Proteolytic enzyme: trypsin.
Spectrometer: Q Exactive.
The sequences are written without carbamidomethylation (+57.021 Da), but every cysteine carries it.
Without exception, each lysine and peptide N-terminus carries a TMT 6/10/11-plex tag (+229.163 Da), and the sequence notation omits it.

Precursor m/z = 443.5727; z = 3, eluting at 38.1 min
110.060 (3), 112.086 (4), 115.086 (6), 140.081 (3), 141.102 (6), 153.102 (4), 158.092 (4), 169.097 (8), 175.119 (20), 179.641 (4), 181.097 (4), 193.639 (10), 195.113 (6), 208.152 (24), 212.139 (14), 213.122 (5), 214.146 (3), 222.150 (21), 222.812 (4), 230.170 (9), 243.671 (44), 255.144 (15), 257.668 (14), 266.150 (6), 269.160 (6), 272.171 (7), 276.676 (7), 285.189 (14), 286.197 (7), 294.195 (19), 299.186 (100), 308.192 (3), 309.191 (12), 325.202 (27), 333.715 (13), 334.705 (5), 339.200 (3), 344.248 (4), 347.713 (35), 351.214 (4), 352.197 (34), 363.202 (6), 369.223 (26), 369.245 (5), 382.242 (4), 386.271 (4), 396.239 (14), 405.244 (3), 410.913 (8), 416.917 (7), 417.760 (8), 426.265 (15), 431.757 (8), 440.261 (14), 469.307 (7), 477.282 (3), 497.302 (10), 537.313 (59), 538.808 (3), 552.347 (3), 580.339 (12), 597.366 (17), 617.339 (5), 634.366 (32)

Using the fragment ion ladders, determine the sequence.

Taking the precursor at m/z 443.5727 with its charge of 3+, we get a neutral mass of 1327.696 Da.

y-ion ladder, read starting at the C-terminus, from H2O plus a proton (19.018):
y1 175.119: +156.101 = R
y2 272.171: +97.052 = P
y3 369.223: +97.052 = P
y4 440.261: +71.038 = A
y5 537.313: +97.052 = P
y6 634.366: +97.053 = P
Taking the last y ion from MH+ leaves 694.34 = residues not identified by this step

Reading, N- to C-terminus: <694.34>PPAPPR (unresolved stretches are given as masses).

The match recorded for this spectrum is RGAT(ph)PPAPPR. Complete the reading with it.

(tmt)-RGAT(ph) weighs 694.337, for the gap of 694.34.
Whole peptide: calculated 1327.696 Da, measured 1327.696.

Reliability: 99%
Assigned peaks:
R-NH3 immonium: 112.086
int PA-CO: 141.102
y1-NH3: 158.092
int PA: 169.097
y1: 175.119
b1++: 193.639
int PP: 195.113
b2++: 222.150
tag ion: 230.170
y2-NH3: 255.144
b3++: 257.668
int PPA: 266.150
y5++: 269.160
y2: 272.171
b4-H3PO4++: 299.186
b5-H3PO4++: 347.713
y3-H2O: 351.214
y3-NH3: 352.197
int PPAP: 363.202
y3: 369.223
b1: 386.271
b6-H3PO4++: 396.239
precursor-H3PO4+++: 410.913
b2-NH3: 426.265
b7-H3PO4++: 431.757
y4: 440.261
b3-NH3: 497.302
y5: 537.313
b4-H3PO4: 597.366
y6-NH3: 617.339
y6: 634.366